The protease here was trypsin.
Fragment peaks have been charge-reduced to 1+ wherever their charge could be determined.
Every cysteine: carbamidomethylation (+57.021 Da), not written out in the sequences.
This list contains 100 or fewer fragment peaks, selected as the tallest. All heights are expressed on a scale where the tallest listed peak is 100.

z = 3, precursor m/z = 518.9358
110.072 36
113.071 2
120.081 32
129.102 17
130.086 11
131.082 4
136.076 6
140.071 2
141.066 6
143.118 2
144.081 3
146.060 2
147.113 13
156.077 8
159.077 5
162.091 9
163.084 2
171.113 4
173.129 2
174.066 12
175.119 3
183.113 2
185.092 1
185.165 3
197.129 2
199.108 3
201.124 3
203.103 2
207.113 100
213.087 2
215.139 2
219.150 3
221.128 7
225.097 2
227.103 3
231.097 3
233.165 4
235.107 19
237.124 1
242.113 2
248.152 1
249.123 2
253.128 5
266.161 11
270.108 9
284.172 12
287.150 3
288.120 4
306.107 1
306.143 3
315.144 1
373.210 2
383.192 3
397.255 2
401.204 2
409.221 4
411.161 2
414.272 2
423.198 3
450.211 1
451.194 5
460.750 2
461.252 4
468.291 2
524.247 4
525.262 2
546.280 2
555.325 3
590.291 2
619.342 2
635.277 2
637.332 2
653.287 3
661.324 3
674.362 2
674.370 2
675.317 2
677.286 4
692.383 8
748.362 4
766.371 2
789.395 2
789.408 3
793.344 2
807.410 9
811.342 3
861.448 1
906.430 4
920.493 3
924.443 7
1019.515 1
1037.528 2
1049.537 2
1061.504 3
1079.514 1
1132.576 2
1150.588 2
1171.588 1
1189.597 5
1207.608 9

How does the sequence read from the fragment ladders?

The 3+ precursor ion, m/z 518.9358, has neutral mass 1553.786 Da.

In the y series, reading runs from the C-terminus and begins at water plus a proton (19.018):
y1 147.113: +128.095 = K
y2 284.172: +137.059 = H
y3 397.255: +113.083 = L/I
y4 468.291: +71.036 = A
y5 555.325: +87.034 = S
y6 692.383: +137.058 = H
y7 807.410: +115.027 = D
y8 920.493: +113.083 = L/I
y9 1049.537: +129.044 = E
y10 1150.588: +101.051 = T
y11 1207.608: +57.020 = G
Between the last y ion and the whole peptide (MH+): 347.18 = an open gap

These steps get as far as [gap 347.18]GTELDHSALHK, leaving the gaps open. Read L as L or I.

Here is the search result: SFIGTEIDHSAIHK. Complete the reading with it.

347.18 = SFI (calculated 347.185)
Calculated mass 1553.784 Da; observed 1553.786 Da.

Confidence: 99%
Identified fragments:
147.113  y1
284.172  y2
397.255  y3
468.291  y4
555.325  y5
692.383  y6
807.410  y7
920.493  y8
460.750  y8^2
1049.537  y9
1150.588  y10
1207.608  y11
235.107  b2
129.102  y1-H2O
130.086  y1-NH3
266.161  y2-H2O
674.370  y6-H2O
789.395  y7-H2O
1132.576  y10-H2O
1189.597  y11-H2O
207.113  a2
131.082  int(GT-CO)
141.066  int(GT-H2O)
143.118  int(IG-CO)
159.077  int(GT)
171.113  int(IG)
203.103  int(TE-CO)
213.087  int(TE-H2O)
225.097  int(HS)
231.097  int(TE)
270.108  int(GTE-H2O)
288.120  int(GTE)
401.204  int(IGTE)
409.221  int(HSAI)
411.161  int(DHSA)
110.072  imm. H
120.081  imm. F